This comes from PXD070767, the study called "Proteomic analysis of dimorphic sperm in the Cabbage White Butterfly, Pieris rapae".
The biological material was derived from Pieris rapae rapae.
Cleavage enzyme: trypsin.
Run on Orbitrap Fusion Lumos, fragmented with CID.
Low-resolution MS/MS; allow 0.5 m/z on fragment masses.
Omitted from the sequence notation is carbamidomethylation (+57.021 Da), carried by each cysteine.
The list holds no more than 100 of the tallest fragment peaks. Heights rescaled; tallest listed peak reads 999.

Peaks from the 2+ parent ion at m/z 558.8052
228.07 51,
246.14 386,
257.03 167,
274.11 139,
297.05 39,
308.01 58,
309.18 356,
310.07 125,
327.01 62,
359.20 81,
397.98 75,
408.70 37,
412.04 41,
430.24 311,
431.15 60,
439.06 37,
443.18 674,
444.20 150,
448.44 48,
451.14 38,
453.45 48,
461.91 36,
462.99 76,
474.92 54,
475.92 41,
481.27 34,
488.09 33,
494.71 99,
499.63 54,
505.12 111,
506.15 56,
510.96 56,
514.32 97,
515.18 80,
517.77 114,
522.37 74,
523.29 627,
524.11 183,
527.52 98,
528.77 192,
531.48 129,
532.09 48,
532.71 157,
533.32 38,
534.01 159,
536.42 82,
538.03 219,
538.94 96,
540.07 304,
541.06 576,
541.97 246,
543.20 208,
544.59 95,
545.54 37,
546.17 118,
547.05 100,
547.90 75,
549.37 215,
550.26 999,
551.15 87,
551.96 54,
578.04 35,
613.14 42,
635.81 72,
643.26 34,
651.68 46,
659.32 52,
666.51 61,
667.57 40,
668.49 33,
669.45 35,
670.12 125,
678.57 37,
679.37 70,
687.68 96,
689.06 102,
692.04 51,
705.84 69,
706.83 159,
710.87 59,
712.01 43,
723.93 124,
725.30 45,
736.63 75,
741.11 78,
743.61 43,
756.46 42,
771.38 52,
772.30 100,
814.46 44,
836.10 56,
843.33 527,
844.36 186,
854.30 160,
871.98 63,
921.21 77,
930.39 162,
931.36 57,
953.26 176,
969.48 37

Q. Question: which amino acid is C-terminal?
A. Lysine, i.e. K.

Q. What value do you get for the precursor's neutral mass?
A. Multiplying (m/z − 1.00728) by 2 gives a neutral mass of 1115.596 Da.

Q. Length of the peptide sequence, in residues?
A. 10 amino acid residues.

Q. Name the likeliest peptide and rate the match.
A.
- WSANDIAIVK | firm

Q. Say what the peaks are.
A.
y2-H2O+ 228.07
y2+ or a2+ 246.14
b2+ 274.11
b3-H2O+ 327.01
y3+ 359.20
y4+ 430.24
b6-NH3+ 670.12
y7+ 772.30
y8+ 843.33
y8+ iso1 844.36
b8-NH3+ 854.30
y9+ 930.39
y9+ iso1 931.36